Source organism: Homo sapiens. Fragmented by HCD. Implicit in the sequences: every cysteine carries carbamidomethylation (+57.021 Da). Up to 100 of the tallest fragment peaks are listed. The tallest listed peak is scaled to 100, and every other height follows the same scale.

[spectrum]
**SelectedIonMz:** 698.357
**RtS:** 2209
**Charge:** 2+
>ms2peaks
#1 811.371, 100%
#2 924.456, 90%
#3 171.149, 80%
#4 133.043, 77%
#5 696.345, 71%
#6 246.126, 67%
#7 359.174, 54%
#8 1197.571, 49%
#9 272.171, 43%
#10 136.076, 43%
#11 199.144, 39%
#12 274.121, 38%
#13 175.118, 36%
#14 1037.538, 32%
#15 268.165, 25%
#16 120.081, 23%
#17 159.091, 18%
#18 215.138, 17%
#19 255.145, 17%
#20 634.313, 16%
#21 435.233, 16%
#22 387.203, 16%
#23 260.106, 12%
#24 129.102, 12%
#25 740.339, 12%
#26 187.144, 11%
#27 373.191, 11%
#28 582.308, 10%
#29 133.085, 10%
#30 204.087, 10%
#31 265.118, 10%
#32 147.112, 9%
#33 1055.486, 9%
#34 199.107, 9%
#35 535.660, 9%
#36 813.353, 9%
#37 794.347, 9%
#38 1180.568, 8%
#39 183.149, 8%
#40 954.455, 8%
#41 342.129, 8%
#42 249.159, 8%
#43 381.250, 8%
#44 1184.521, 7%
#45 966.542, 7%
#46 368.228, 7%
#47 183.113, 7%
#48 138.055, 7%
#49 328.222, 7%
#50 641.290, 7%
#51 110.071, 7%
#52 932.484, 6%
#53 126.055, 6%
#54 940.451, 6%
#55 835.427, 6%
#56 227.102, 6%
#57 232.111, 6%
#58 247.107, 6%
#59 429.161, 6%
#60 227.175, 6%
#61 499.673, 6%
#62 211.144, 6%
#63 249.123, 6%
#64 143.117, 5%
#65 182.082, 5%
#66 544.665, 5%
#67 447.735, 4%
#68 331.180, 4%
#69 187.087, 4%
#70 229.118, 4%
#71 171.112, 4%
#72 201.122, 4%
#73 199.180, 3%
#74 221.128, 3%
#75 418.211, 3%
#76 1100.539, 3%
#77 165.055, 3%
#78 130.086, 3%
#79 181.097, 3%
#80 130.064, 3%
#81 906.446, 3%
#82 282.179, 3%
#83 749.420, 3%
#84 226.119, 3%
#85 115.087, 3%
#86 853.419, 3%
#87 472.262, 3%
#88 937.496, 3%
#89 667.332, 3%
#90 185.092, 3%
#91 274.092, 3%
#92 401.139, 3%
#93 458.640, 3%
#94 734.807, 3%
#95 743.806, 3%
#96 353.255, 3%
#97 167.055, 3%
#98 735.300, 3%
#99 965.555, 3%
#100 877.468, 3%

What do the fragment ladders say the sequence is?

In neutral form, the 2+ precursor at m/z 698.357 has a mass of 1394.699 Da.

y-ion ladder, read starting at the C-terminus, from H2O plus a proton (19.018):
y1 175.118: +156.100 = R
y2 272.171: +97.053 = P
y3 435.233: +163.062 = Y
y4 582.308: +147.075 = F
y5 696.345: +114.037 = N
y6 811.371: +115.026 = a gap consistent with D
y7 924.456: +113.085 = L/I
y8 1037.538: +113.082 = L/I
y9 1197.571: +160.033 = C(+57.02)
Difference between MH+ and the last y ion: 198.14 = a gap consistent with V + V

b series | from N-terminus | start H+ (1.007):
b2 199.144: +198.137 = a gap consistent with V + V
b3 359.174: +160.030 = C(+57.02)
b4 472.262: +113.088 = L/I

The steps fix (198.137 Da)CLL(115.026 Da)NFYPR, where a mass stands for residues that they leave open. Read L as L or I.

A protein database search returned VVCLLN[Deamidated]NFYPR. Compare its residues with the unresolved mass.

- VV: calculated 198.137, observed 198.137
- N[Deamidated]: calculated 115.027, observed 115.026
The peptide's calculated mass is 1394.702 Da.

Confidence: 99%
What each peak is:
imm(F) 120.08
imm(C(cam)) 133.04
imm(Y) 136.08
a2 171.15
y1 175.12
b2 199.14
internal LL-CO 199.18
internal LN[Deamidated]-CO 201.12
internal LL 227.18
internal LN[Deamidated] 229.12
internal VC-CO 232.11
internal CL-CO 246.13
y2-NH3 255.15
internal VC 260.11
y2 272.17
internal CL 274.12
a3 331.18
b3 359.17
internal VCL 373.19
internal CLL 387.20
y3-NH3 418.21
y3 435.23
b4 472.26
y4 582.31
y5 696.35
y6-NH3 794.35
y6 811.37
y7 924.46
y8 1037.54
y9 1197.57